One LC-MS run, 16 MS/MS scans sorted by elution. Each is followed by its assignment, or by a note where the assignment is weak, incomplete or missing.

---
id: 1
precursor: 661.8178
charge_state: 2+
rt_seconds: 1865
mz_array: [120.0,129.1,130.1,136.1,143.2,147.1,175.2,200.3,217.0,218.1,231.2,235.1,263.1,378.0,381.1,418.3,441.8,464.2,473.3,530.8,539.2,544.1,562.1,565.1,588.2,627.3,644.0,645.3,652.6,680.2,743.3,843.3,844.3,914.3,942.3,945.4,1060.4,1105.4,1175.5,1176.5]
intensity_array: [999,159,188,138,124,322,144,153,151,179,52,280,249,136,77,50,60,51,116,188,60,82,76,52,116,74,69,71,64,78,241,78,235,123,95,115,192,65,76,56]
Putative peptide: FDDTTGK[Methyl]YYAK
Chance of being right: 85%
Other candidates: nothing close
Mods: methylation on K7
Matched intensity: 59%
Order not fixed by the main ion series: G6-K7
Peaks accounted for:
mz,ion
147.1,y1
218.1,y2
381.1,y3
544.1,y4
743.3,y6
844.3,y7
945.4,y8
473.3,y8++
1060.4,y9
530.8,y9++
1175.5,y10
588.2,y10++
263.1,b2
378.0,b3
942.3,b8
1105.4,b9
129.1,y1-H2O
130.1,y1-NH3
464.2,y8-H2O++
562.1,b5-H2O
235.1,a2
652.6,prec-H2O++
136.1,imm. Y

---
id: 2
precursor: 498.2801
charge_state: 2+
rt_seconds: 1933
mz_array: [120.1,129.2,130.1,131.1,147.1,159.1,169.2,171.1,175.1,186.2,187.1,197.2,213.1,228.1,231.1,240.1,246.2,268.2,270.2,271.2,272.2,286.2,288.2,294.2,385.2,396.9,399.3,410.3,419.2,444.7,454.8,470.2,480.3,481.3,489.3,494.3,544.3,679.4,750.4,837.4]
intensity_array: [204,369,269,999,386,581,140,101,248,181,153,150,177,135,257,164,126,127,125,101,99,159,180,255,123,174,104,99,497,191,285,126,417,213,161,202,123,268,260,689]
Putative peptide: SASAK[Carbamidomethyl]SLFK
Chance of being right: 75%
Other candidates: nothing close
Peaks accounted for:
mz,ion
147.1,y1
294.2,y2
494.3,y4
679.4,y5
750.4,y6
837.4,y7
419.2,y7++
454.8,y8++
159.1,b2
246.2,b3
129.2,y1-H2O
228.1,b3-H2O
131.1,a2
489.3,prec-H2O++
120.1,imm. F

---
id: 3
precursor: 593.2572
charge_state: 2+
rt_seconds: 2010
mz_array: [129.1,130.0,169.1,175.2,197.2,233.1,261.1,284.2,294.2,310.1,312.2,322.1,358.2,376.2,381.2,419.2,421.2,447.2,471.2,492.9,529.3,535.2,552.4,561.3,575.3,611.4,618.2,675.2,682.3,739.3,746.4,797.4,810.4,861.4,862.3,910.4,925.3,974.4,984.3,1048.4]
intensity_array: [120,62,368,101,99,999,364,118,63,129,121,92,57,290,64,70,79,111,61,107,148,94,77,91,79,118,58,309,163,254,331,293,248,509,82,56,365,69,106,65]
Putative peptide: M[Oxidation]LDAGMNVM[Dioxidation]R
Chance of being right: 55%
Other candidates: M[Oxidation]LDAGM[Dioxidation]NVMR 35%
Peaks accounted for for the first candidate:
mz,ion
175.2,y1
682.3,y5
739.3,y6
810.4,y7
925.3,y8
261.1,b2
376.2,b3
447.2,b4
358.2,b3-H2O
618.2,b6-NH3
233.1,a2

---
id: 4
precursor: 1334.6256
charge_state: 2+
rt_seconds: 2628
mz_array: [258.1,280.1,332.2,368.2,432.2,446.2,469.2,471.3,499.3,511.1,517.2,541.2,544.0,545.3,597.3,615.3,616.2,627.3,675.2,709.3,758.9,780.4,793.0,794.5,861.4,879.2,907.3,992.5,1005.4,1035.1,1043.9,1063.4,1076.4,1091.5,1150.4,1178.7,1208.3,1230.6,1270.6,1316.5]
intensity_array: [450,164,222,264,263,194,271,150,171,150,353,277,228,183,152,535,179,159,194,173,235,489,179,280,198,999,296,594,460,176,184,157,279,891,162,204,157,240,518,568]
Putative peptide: [Acetyl]-LM[Oxidation]EIAQQQHAQQQAGSADASANNAK
Chance of being right: 35%
Other candidates: nothing close
Peaks accounted for:
mz,ion
332.2,y3
446.2,y4
517.2,y5
675.2,y7
861.4,y9
1005.4,y11
1076.4,y12
432.2,b3
545.3,b4
616.2,b5
499.3,y5-H2O

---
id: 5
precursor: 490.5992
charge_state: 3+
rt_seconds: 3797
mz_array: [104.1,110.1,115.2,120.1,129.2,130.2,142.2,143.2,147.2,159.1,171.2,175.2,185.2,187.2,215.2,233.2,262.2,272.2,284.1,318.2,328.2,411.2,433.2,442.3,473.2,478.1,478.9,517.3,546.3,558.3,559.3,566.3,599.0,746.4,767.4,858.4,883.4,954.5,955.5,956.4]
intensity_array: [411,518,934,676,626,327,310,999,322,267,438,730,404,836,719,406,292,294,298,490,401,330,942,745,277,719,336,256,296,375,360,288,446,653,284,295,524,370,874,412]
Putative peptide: AAMTLVHSLLN[Deamidated]GNK
Chance of being right: 95%
Other candidates: nothing close
Mods: deamidation on N11
Matched intensity: 39%
Order not fixed by the main ion series: T4-L5, S8-L9, G12-N13
Peaks accounted for:
mz,ion
147.2,y1
318.2,y3
433.2,y4
546.3,y5
746.4,y7
883.4,y8
442.3,y8++
328.2,y9+++
599.0,y11++
143.2,b2
115.2,a2
104.1,imm. M
110.1,imm. H

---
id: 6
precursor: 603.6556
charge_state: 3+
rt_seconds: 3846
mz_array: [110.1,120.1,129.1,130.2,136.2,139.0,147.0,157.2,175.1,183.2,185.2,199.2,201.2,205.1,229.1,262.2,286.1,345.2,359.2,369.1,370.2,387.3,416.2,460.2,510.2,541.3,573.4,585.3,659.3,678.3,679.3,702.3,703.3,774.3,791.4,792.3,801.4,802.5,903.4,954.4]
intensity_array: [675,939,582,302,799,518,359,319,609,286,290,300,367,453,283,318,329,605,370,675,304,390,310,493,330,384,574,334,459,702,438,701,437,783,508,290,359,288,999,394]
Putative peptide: RAITVANQYISWTER isolated at M+1
Chance of being right: 90%
Other candidates: nothing close
Mods: none
Matched intensity: 26%
Taxon: Salmonella phage
Order not fixed by the main ion series: R1-V5, A6-Q8, S11-W12, T13-E14
Peaks accounted for:
mz,ion
175.1,y1
678.3,y5
791.4,y6
954.4,y7
541.3,b5
702.3,b12++
129.1,a1
136.2,imm. Y
792.3,y6 isotope

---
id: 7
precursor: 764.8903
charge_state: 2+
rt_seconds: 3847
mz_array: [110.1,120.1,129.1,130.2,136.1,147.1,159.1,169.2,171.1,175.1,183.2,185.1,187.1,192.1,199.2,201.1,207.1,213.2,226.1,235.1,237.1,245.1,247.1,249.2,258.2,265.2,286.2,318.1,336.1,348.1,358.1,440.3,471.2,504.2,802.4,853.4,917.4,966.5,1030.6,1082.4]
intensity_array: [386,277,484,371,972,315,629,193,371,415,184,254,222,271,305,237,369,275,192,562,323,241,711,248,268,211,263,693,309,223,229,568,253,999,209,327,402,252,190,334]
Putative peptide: YTAYIN[Deamidated]GLQPM[Oxidation]LK
Chance of being right: 98%
Other candidates: nothing close
Mods: deamidation on N6 and oxidation on M11
Matched intensity: 35%
Order not fixed by the main ion series: Y1-T2, G7-Q9, P10-L12
Peaks accounted for:
mz,ion
147.1,y1
504.2,y4
802.4,y7
917.4,y8
1030.6,y9
265.2,b2
336.1,b3
129.1,y1-H2O
247.1,b2-H2O
318.1,b3-H2O
237.1,a2
471.2,a4

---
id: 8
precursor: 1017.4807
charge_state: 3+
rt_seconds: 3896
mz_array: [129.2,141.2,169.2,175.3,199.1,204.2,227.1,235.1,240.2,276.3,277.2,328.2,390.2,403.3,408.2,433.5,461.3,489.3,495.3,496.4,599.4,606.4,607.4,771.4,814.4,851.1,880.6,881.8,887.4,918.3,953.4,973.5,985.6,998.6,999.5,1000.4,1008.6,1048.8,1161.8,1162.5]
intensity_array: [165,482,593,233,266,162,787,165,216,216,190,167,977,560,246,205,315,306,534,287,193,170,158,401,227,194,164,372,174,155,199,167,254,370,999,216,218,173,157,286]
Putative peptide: APAPEYVPETPHHSDW[Trp->Kynurenin]QRPSFHFEGK
Chance of being right: 35%
Other candidates: nothing close
Peaks accounted for:
mz,ion
204.2,y2
881.8,y14++
998.6,y16++
1162.5,y19++
169.2,b2
240.2,b3
129.2,y1-H2O
599.4,y5-H2O
141.2,a2

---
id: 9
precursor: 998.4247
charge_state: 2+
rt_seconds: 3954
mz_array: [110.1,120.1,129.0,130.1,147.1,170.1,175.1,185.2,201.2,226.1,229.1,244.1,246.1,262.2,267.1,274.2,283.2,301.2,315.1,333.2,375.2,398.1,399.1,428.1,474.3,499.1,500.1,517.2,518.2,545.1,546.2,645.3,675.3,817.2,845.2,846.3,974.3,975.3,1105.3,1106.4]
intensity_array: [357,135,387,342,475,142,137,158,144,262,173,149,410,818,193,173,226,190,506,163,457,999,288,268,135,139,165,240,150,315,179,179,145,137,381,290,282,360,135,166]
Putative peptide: [Glu->pyro-Glu]-EGNDFYHEMTDSNVIDK
Chance of being right: 50%
Other candidates: nothing close
Peaks accounted for:
mz,ion
147.1,y1
262.2,y2
375.2,y3
474.3,y4
675.3,y6
283.2,b3
398.1,b4
545.1,b5
845.2,b7
974.3,b8
1105.3,b9
129.0,y1-H2O
244.1,y2-H2O
517.2,a5
817.2,a7
110.1,imm. H
120.1,imm. F
399.1,b4 isotope

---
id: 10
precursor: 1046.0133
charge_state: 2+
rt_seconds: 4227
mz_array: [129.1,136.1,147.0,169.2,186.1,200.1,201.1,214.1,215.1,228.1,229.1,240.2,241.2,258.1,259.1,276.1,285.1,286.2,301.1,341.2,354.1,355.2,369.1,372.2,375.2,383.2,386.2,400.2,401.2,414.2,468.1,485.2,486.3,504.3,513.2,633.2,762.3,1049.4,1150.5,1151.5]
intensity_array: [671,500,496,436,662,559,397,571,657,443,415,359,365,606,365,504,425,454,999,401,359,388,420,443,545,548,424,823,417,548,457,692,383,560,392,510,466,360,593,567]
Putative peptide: VN[Deamidated]ANIGNSAVTSSIEEEVEK
Chance of being right: 60%
Other candidates: VNAN[Deamidated]IGNSAVTSSIEEEVEK 35%
Peaks accounted for for the first candidate:
mz,ion
147.0,y1
276.1,y2
375.2,y3
504.3,y4
633.2,y5
762.3,y6
1049.4,y9
1150.5,y10
215.1,b2
286.2,b3
400.2,b4
513.2,b5
129.1,y1-H2O
383.2,b4-NH3
258.1,a3

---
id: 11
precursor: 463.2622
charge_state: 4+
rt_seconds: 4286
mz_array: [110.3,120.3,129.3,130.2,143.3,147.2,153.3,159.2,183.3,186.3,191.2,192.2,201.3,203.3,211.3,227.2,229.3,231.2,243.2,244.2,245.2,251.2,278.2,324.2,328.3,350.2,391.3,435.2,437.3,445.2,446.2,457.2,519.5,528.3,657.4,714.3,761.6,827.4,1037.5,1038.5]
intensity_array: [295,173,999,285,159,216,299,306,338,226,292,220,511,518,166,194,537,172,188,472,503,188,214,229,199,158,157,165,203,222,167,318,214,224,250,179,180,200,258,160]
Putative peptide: PMVEIGGKPILWHIMK isolated at M+1
Chance of being right: 90%
Other candidates: nothing close
Mods: none
Matched intensity: 47%
Order not fixed by the main ion series: P1-V3, I5-K8, P9-I10
Peaks accounted for:
mz,ion
147.2,y1
278.2,y2
391.3,y3
528.3,y4
714.3,y5
827.4,y6
1037.5,y8
519.5,y8++
761.6,y13++
328.3,b3
457.2,b4
129.3,y1-H2O
201.3,a2
229.3,b2 or b4++
110.3,imm. H
159.2,imm. W
1038.5,y8 isotope

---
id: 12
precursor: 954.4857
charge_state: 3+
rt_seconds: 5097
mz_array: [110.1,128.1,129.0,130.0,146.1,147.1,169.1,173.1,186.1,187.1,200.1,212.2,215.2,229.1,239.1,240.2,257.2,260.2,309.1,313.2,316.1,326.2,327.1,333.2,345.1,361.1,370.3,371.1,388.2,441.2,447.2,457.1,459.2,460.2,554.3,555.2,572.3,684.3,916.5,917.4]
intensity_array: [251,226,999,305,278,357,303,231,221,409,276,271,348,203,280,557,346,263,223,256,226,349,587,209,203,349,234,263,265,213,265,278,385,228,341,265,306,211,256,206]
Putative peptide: QQSLDQQFANLKADDEISEQLAQLK isolated at M+1
Chance of being right: 90%
Other candidates: nothing close
Mods: none
Matched intensity: 45%
Order not fixed by the main ion series: S3-L4, D5-Q20
Peaks accounted for:
mz,ion
147.1,y1
260.2,y2
388.2,y3
459.2,y4
572.3,y5
257.2,b2
457.1,b4
370.3,y3-H2O
371.1,y3-NH3
441.2,y4-H2O
239.1,b2-H2O
326.2,b3-H2O
316.1,a3
129.0,y1-H2O or b2++
229.1,a2 or b4++
554.3,y5-H2O or b5-H2O
916.5,y8 or b16++

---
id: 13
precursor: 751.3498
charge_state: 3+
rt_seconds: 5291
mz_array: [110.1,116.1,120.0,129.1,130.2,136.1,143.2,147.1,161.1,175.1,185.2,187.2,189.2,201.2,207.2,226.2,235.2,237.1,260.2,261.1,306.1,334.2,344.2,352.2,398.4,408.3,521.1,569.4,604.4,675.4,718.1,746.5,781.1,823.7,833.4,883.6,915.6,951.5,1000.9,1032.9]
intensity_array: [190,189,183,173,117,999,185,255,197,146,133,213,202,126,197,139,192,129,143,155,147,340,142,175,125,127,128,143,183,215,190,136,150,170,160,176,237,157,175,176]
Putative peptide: STYAALFHM[Oxidation]YW[Dioxidation]SAASEQLK
Chance of being right: 80%
Other candidates: nothing close
Peaks accounted for:
mz,ion
147.1,y1
260.2,y2
604.4,y5
675.4,y6
746.5,y7
833.4,y8
823.7,y13++
915.6,y15++
1032.9,y17++
189.2,b2
352.2,b3
129.1,y1-H2O
334.2,b3-H2O
161.1,a2
110.1,imm. H
120.0,imm. F
136.1,imm. Y

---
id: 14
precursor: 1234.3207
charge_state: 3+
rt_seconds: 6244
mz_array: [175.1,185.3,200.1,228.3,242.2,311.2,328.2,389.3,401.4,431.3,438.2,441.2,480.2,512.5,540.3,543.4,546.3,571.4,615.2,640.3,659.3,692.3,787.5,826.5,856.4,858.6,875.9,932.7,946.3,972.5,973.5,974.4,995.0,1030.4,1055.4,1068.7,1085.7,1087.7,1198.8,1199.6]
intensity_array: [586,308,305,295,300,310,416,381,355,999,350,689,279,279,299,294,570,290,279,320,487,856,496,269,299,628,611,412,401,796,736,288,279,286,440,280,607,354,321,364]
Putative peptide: LDGN[Deamidated]NVGEAALRPSQQVLLQAQQALLNAQIDQQR
Chance of being right: 45%
Other candidates: LDGNN[Deamidated]VGEAALRPSQQVLLQAQQALLNAQIDQQR 15%; LDGNNVGEAALRPSQ[Deamidated]QVLLQAQQALLNAQIDQQR 10%; LDGNNVGEAALRPSQQ[Deamidated]VLLQAQQALLNAQIDQQR 10%
Peaks accounted for for the first candidate:
mz,ion
175.1,y1
431.3,y3
546.3,y4
659.3,y5
787.5,y6
858.6,y7
972.5,y8
1085.7,y9
543.4,y9++
1198.8,y10
401.4,b4
1055.4,b11
826.5,b16++
875.9,b17++
932.7,b18++
1068.7,y9-NH3

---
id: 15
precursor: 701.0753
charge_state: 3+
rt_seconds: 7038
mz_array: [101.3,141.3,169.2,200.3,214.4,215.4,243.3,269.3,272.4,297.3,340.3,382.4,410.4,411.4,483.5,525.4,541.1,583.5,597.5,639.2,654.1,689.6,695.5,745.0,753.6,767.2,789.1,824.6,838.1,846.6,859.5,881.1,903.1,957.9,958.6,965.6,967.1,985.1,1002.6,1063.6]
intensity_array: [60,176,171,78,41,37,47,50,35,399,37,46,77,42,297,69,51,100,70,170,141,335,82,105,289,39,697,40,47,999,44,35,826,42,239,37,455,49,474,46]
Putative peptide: PAQLDAQALIDLLRPLTPR
Chance of being right: 99%
Other candidates: nothing close
Mods: none
Matched intensity: 85%
Peptide ends: one end was not made by the enzyme
Order not fixed by the main ion series: L12-R14, P15-T17, P18-R19
Peaks accounted for:
mz,ion
272.4,y2
583.5,y5
965.6,y8
483.5,y8++
541.1,y9++
597.5,y10++
654.1,y11++
689.6,y12++
753.6,y13++
789.1,y14++
846.6,y15++
903.1,y16++
967.1,y17++
1002.6,y18++
169.2,b2
297.3,b3
410.4,b4
525.4,b5
639.2,y17-H2O+++
141.3,a2
269.3,a3
382.4,a4
695.5,prec-H2O+++

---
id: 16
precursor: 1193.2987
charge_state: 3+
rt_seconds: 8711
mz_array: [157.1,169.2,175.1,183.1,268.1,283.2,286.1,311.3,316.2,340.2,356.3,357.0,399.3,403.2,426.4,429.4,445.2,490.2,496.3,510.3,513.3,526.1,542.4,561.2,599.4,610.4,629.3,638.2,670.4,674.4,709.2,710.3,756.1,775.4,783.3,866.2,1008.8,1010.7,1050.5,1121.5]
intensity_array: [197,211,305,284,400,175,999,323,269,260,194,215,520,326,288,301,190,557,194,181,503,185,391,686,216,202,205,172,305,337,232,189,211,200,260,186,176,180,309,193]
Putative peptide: [Acetyl]-DQLNPVPAM[Oxidation]LLGALNLTPIEVAQAFQTIASGGNR
Chance of being right: 40%
Other candidates: nothing close
Peaks accounted for:
mz,ion
175.1,y1
403.2,y4
490.2,y5
561.2,y6
674.4,y7
775.4,y8
1050.5,y10
526.1,y10++
1121.5,y11
286.1,b2
399.3,b3
513.3,b4
709.2,b6
157.1,y1-H2O
268.1,b2-H2O
496.3,b4-NH3

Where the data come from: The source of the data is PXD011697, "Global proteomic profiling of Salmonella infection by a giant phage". Material from Salmonella phage SPN3US was analysed. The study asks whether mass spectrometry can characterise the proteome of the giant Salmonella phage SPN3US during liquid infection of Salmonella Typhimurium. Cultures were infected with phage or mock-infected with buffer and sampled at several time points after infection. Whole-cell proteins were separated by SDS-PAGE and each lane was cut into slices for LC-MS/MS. Conditions of this sample: material: cells; medium: M9CA medium with glucose. Proteins were digested with trypsin. Analysis was carried out on Orbitrap Fusion Lumos. Fragment tolerance: 0.5 m/z.